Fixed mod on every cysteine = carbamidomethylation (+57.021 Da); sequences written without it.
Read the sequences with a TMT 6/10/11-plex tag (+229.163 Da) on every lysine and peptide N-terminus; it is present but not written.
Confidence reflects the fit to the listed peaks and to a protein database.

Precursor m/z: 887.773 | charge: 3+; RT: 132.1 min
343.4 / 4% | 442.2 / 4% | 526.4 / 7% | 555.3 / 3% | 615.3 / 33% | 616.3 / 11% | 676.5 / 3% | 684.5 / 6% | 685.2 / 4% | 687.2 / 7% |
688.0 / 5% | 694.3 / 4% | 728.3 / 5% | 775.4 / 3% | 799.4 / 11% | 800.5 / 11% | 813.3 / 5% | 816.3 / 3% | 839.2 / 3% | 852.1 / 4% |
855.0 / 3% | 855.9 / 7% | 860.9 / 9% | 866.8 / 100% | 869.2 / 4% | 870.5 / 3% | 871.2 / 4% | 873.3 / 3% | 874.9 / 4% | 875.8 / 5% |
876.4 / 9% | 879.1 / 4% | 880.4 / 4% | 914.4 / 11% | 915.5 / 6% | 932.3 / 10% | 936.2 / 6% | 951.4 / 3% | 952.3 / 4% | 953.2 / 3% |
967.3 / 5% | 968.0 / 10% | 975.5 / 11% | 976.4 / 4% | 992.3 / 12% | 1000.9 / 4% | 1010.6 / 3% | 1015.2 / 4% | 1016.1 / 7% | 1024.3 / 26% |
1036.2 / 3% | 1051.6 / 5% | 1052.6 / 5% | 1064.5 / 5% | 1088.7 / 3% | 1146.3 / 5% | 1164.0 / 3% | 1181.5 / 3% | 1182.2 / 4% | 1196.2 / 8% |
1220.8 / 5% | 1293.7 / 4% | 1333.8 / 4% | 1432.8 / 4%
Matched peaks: 615.3 = y5; 728.3 = y6; 914.4 = y8; 1051.6 = y9; 855.9 = y15²⁺; 694.3 = b4; 880.4 = b5; 951.4 = b6; 1064.5 = b7; 1293.7 = b9; 932.3 = b14²⁺; 1024.3 = b16²⁺; 975.5 = y17-H2O²⁺; 799.4 = y7 or y14²⁺; 616.3 = y5 13C; 915.5 = y8 13C
Candidates:
  SVMM(+15.99)WALNDSTEHDALPFVPR 0.50
  SVM(+15.99)MWALNDSTEHDALPFVPR 0.50
The doubt is over which residue is modified.
Source protein: Guanine nucleotide-binding protein (PAPYR_234, A0ABQ8UVT2); Residues: 42-62; Species: Paratrimastix pyriformis

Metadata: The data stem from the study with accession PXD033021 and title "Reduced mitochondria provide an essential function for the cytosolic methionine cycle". Sample origin: Paratrimastix pyriformis. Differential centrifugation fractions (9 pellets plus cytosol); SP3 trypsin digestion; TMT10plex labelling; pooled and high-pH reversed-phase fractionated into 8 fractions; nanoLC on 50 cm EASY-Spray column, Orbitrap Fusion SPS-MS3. Sample details: material: cells; tmt channels: differential centrifugation subcellular fractions (LOPIT). Enzyme used for proteolysis: trypsin. Acquisition details: instrument Orbitrap Fusion, fragmentation CID. Fragment tolerance: 0.5 m/z.